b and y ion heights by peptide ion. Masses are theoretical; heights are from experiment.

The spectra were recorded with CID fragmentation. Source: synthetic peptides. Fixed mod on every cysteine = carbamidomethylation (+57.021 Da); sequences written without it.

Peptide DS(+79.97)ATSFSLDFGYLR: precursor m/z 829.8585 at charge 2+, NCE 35
283.033: I = 30 <b2>
288.203: I = 100 <y2>
354.070: I = 30 <b3>
442.237: I = 10 <y7++>
451.266: I = 170 <y3>
455.117: I = 60 <b4>
485.753: I = 20 <y8++>
508.288: I = 410 <y4>
542.149: I = 40 <b5>
559.287: I = 120 <y9++>
602.803: I = 50 <y10++>
653.327: I = 70 <y11++>
655.356: I = 529 <y5>
689.218: I = 110 <b6>
770.383: I = 759 <y6>
772.345: I = 519 <y13++>
776.250: I = 190 <b7>
883.467: I = 330 <y7>
889.334: I = 40 <b8>
970.499: I = 999 <y8>
1004.361: I = 90 <b9>
1117.568: I = 410 <y9>
1151.429: I = 50 <b10>
1204.600: I = 420 <y10>
1208.451: I = 30 <b11>
1305.647: I = 140 <y11>
1371.514: I = 60 <b12>
1376.684: I = 20 <y12>
1484.598: I = 40 <b13>

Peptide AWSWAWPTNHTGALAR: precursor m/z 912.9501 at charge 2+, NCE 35
345.156: I = 20 <b3>
470.752: I = 10 <y9++>
487.299: I = 30 <y5>
519.278: I = 20 <y10++>
531.235: I = 20 <b4>
588.346: I = 40 <y6>
602.272: I = 60 <b5>
612.318: I = 70 <y11++>
647.836: I = 30 <y12++>
725.405: I = 60 <y7>
740.876: I = 80 <y13++>
784.392: I = 140 <y14++>
788.352: I = 90 <b6>
839.448: I = 30 <y8>
877.432: I = 20 <y15++>
885.404: I = 20 <b7>
940.496: I = 30 <y9>
1037.549: I = 999 <y10>
1223.628: I = 280 <y11>
1237.554: I = 20 <b10>
1294.665: I = 90 <y12>
1338.601: I = 20 <b11>
1466.660: I = 10 <b13>
1579.744: I = 10 <b14>
1650.781: I = 20 <b15>

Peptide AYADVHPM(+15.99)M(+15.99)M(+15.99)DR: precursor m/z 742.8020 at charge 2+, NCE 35
235.108: I = 30 <b2>
290.146: I = 10 <y2>
306.145: I = 20 <b3>
414.656: I = 40 <y6++>
421.172: I = 120 <b4>
437.181: I = 10 <y3>
451.197: I = 120 <b8++>
483.186: I = 170 <y7++>
520.240: I = 140 <b5>
532.720: I = 290 <y8++>
584.217: I = 30 <y4>
590.233: I = 110 <y9++>
625.752: I = 160 <y10++>
657.299: I = 879 <b6>
707.283: I = 30 <y11++>
731.252: I = 20 <y5>
754.352: I = 10 <b7>
828.305: I = 999 <y6>
901.387: I = 260 <b8>
965.364: I = 350 <y7>
1048.423: I = 20 <b9>
1064.432: I = 50 <y8>
1179.459: I = 20 <y9>
1250.496: I = 10 <y10>
1310.485: I = 90 <b11>

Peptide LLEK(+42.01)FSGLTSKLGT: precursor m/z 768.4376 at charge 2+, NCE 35
227.175: I = 10 <b2>
290.171: I = 50 <y3>
356.218: I = 30 <b3>
360.219: I = 30 <y7++>
388.729: I = 20 <y8++>
418.266: I = 70 <y4>
432.245: I = 20 <y9++>
505.298: I = 110 <y5>
516.292: I = 10 <b9++>
526.324: I = 150 <b4>
559.808: I = 40 <b10++>
590.832: I = 20 <y11++>
606.346: I = 270 <y6>
623.856: I = 300 <b11++>
655.354: I = 210 <y12++>
673.392: I = 270 <b5>
680.398: I = 689 <b12++>
708.909: I = 619 <b13++>
711.896: I = 410 <y13++>
719.430: I = 200 <y7>
760.424: I = 999 <b6>
776.451: I = 80 <y8>
817.445: I = 50 <b7>
863.483: I = 180 <y9>
930.529: I = 210 <b8>
1010.552: I = 130 <y10>
1031.577: I = 190 <b9>
1118.609: I = 90 <b10>
1180.657: I = 60 <y11>
1246.704: I = 330 <b11>
1309.700: I = 30 <y12>
1359.788: I = 120 <b12>
1416.810: I = 10 <b13>

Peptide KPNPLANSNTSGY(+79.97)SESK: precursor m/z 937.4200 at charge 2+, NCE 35
340.198: I = 100 <b3>
363.187: I = 40 <y3>
450.219: I = 260 <y4>
519.272: I = 10 <b10++>
550.335: I = 140 <b5>
621.372: I = 230 <b6>
627.238: I = 40 <y11++>
662.756: I = 20 <y12++>
693.249: I = 80 <y5>
712.814: I = 10 <b13++>
719.298: I = 80 <y13++>
735.415: I = 190 <b7>
750.271: I = 290 <y6>
756.330: I = 20 <b14++>
767.825: I = 360 <y14++>
820.851: I = 50 <b15++>
822.447: I = 200 <b8>
824.846: I = 769 <y15++>
837.303: I = 340 <y7>
864.367: I = 200 <b16++>
873.373: I = 779 <y16++>
1037.537: I = 210 <b10>
1052.393: I = 140 <y9>
1124.569: I = 210 <b11>
1139.425: I = 350 <y10>
1181.591: I = 70 <b12>
1253.468: I = 480 <y11>
1324.505: I = 440 <y12>
1424.621: I = 170 <b13>
1437.589: I = 160 <y13>
1511.653: I = 50 <b14>
1534.642: I = 999 <y14>
1640.695: I = 280 <b15>
1648.685: I = 519 <y15>
1727.727: I = 40 <b16>
1745.738: I = 40 <y16>

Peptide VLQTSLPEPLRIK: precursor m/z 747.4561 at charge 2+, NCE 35
213.160: I = 10 <b2>
260.197: I = 10 <y2>
341.218: I = 40 <b3>
416.298: I = 40 <y3>
426.769: I = 20 <y7++>
442.266: I = 30 <b4>
526.827: I = 10 <y9++>
529.382: I = 50 <y4>
577.351: I = 40 <y10++>
617.861: I = 20 <b11++>
626.435: I = 290 <y5>
641.380: I = 170 <y11++>
642.382: I = 70 <b6>
674.403: I = 20 <b12++>
697.922: I = 80 <y12++>
739.435: I = 50 <b7>
755.477: I = 10 <y6>
852.530: I = 999 <y7>
868.477: I = 20 <b8>
965.614: I = 160 <y8>
1052.646: I = 100 <y9>
1153.694: I = 100 <y10>
1234.715: I = 30 <b11>
1281.753: I = 20 <y11>
1347.799: I = 30 <b12>

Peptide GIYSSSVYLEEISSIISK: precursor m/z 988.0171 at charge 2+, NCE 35
334.176: I = 20 <b3>
347.229: I = 110 <y3>
421.208: I = 30 <b4>
460.313: I = 70 <y4>
508.240: I = 20 <b5>
547.345: I = 300 <y5>
559.819: I = 20 <y10++>
595.272: I = 30 <b6>
634.377: I = 340 <y6>
641.350: I = 50 <y11++>
694.341: I = 80 <b7>
734.401: I = 10 <y13++>
747.461: I = 180 <y7>
821.433: I = 90 <y15++>
857.404: I = 80 <b8>
876.504: I = 260 <y8>
902.964: I = 110 <y16++>
959.506: I = 320 <y17++>
970.488: I = 310 <b9>
1005.546: I = 450 <y9>
1099.531: I = 90 <b10>
1118.630: I = 390 <y10>
1228.573: I = 90 <b11>
1281.694: I = 999 <y11>
1341.657: I = 160 <b12>
1380.762: I = 150 <y12>
1428.689: I = 180 <b13>
1467.794: I = 150 <y13>
1515.721: I = 50 <b14>
1554.826: I = 80 <y14>
1628.805: I = 40 <b15>
1641.858: I = 50 <y15>
1741.889: I = 110 <b16>
1828.922: I = 30 <b17>

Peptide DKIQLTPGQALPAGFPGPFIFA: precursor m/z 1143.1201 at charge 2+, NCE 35
485.272: I = 20 <b4>
594.329: I = 50 <y5>
598.356: I = 60 <b5>
631.859: I = 20 <b12++>
667.377: I = 10 <b13++>
699.404: I = 180 <b6>
748.403: I = 829 <y7>
846.459: I = 10 <b17++>
853.478: I = 20 <b8>
895.471: I = 80 <y8>
952.493: I = 80 <y9>
968.520: I = 50 <b19++>
981.536: I = 60 <b9>
1023.530: I = 30 <y10>
1025.062: I = 270 <b20++>
1052.573: I = 160 <b10>
1098.596: I = 280 <b21++>
1120.583: I = 999 <y11>
1165.658: I = 579 <b11>
1233.667: I = 160 <y12>
1262.710: I = 20 <b12>
1304.704: I = 50 <y13>
1333.747: I = 130 <b13>
1390.769: I = 60 <b14>
1537.837: I = 689 <b15>
1586.837: I = 410 <y16>
1687.884: I = 100 <y17>
1691.911: I = 50 <b17>
1800.968: I = 20 <y18>
1929.027: I = 20 <y19>